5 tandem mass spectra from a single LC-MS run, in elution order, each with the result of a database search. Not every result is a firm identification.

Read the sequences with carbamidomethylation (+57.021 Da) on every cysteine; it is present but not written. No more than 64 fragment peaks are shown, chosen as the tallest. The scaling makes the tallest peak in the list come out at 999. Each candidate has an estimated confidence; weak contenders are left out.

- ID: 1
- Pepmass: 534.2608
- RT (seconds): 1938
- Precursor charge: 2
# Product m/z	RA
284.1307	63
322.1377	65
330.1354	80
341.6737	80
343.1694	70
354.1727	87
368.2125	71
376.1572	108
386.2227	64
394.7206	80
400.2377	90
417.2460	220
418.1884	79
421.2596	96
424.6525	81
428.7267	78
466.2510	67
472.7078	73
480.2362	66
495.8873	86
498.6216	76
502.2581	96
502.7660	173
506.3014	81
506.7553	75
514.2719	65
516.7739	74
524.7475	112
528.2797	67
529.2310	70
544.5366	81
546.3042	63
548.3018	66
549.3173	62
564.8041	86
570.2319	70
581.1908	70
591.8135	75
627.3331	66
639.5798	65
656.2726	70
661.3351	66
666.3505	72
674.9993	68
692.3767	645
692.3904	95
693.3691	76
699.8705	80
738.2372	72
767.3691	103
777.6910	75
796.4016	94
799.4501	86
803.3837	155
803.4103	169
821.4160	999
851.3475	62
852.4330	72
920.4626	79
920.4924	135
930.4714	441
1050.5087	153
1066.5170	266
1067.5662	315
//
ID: M[+15.9949]VEFQIER [probable]
Formula: C46H74N12O15S
Matched intensity: 30%
Backbone bonds with an ion: 4 of 7
Stretches of unproven order: F4-Q5, I6-R8
Assigned peaks: 417.2460 = y3, 692.3767 = y5, 821.4160 = y6, 920.4924 = y7, 376.1572 = b3, 528.2797 = y4-NH3, 803.4103 = y6-H2O

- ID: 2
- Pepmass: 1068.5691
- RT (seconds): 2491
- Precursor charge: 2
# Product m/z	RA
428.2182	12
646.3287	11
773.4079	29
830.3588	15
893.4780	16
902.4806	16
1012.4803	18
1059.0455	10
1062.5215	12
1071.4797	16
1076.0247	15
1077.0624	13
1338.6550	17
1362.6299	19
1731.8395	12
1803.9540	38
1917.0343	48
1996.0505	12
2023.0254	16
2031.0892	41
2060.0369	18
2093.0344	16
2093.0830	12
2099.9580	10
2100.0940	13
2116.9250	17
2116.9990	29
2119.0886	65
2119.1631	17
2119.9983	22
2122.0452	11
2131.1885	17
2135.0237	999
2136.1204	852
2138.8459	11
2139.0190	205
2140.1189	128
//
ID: LKLTNEEYKEIQNSIINS [uncertain]
Assigned peaks: 2023.0254 = y17, 1803.9540 = b15, 902.4806 = b15^2, 1917.0343 = b16, 2031.0892 = b17, 646.3287 = y11-NH3^2, 893.4780 = b15-H2O^2, 2136.1204 = p

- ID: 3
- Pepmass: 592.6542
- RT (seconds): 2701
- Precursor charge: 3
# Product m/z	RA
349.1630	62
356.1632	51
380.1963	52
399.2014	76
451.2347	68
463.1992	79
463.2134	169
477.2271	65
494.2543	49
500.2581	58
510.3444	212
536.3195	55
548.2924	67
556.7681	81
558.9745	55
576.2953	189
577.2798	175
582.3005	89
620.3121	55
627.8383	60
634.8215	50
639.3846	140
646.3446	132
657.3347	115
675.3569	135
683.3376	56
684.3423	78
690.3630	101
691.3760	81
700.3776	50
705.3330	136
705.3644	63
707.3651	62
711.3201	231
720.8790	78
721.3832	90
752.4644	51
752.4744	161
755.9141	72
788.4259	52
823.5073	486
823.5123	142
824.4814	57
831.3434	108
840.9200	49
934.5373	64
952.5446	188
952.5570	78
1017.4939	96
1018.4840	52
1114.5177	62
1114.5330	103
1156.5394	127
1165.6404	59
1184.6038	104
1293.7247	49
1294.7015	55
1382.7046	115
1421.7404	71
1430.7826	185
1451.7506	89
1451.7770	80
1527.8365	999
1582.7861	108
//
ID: TFPHNNLEALEHILK [secure]
Formula: C81H126N22O23
Matched intensity: 45%
Backbone bonds with an ion: 10 of 14
Stretches of unproven order: H12-K15
Assigned peaks: 510.3444 = y4, 639.3846 = y5, 752.4644 = y6, 823.5073 = y7, 952.5446 = y8, 1293.7247 = y11, 1430.7826 = y12, 1527.8365 = y13, 558.9745 = y14^3, 711.3201 = b6, 356.1632 = b6^2, 477.2271 = b8^2, 934.5373 = y8-H2O, 707.3651 = y12-NH3^2, 755.9141 = y13-NH3^2, 349.1630 = internal PHN, 380.1963 = internal LEH, 451.2347 = internal ALEH, 705.3330 = internal PHNNLE

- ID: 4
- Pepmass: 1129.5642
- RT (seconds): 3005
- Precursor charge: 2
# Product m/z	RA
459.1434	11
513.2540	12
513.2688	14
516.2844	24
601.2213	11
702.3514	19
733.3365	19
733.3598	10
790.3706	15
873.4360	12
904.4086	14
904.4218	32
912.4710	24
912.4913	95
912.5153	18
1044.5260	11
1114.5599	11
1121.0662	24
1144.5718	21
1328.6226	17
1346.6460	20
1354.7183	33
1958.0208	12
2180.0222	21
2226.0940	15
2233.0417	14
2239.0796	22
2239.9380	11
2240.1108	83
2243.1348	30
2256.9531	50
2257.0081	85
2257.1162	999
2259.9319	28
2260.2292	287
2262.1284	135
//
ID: GQDVIGYGNPITMPIGEAVNGR [probable]
Formula: C97H156N28O32S
Matched intensity: 16%
Backbone bonds with an ion: 9 of 21
Protein's organism: Chryseobacterium nematophagum
Stretches of unproven order: G1-D3, V4-I5, G6-Y7, P10-I11, T12-M13, P14-I15, G16-E17, A18-R22
Assigned peaks: 516.2844 = y5, 702.3514 = y7, 912.4913 = y9, 1144.5718 = y11, 1354.7183 = y13, 873.4360 = y17^2, 1958.0208 = y19, 513.2688 = b5, 733.3598 = b7, 790.3706 = b8, 904.4218 = b9, 1114.5599 = b11, 1346.6460 = b13, 1328.6226 = b13-H2O, 1121.0662 = p-NH3^2

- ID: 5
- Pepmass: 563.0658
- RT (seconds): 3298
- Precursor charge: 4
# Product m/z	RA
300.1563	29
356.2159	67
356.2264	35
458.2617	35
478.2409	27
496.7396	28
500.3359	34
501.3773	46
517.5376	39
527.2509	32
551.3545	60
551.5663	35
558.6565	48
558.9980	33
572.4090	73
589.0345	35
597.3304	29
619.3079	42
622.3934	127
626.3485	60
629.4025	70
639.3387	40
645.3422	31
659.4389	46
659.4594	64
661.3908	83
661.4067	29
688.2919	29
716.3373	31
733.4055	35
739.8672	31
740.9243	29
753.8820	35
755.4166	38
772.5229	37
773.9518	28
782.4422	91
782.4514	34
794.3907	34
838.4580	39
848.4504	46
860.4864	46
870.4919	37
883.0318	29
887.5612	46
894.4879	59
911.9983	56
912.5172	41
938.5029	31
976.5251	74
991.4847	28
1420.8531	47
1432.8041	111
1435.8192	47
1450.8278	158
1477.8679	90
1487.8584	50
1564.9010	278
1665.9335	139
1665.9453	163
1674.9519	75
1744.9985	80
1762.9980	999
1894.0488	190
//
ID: IIEMPTSGYIEKDLSAILKK [secure]
Formula: C102H173N23O31S
Matched intensity: 50%
Backbone bonds with an ion: 12 of 19
Stretches of unproven order: I1-E3, I10-K12, I17-K20
Assigned peaks: 501.3773 = y4, 572.4090 = y5, 659.4389 = y6, 772.5229 = y7, 887.5612 = y8, 629.4025 = y11^2, 1420.8531 = y12, 1477.8679 = y13, 1564.9010 = y14, 1665.9453 = y15, 1762.9980 = y16, 1894.0488 = y17, 356.2159 = b3, 773.9518 = y14-H2O^2, 1744.9985 = y16-H2O, 938.5029 = y17-H2O^2, 619.3079 = internal PTSGYI

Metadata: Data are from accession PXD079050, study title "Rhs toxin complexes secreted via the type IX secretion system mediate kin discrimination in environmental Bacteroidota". Sample: Chryseobacterium nematophagum. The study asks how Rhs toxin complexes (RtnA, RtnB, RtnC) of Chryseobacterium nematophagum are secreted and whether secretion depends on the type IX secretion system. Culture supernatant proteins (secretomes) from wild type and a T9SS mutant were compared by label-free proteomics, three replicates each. Recorded for this sample: material: culture supernatant (secreted proteins); time: overnight culture; extract: TCA precipitation. Proteins were proteolysed with trypsin. The instrument used was timsTOF HT.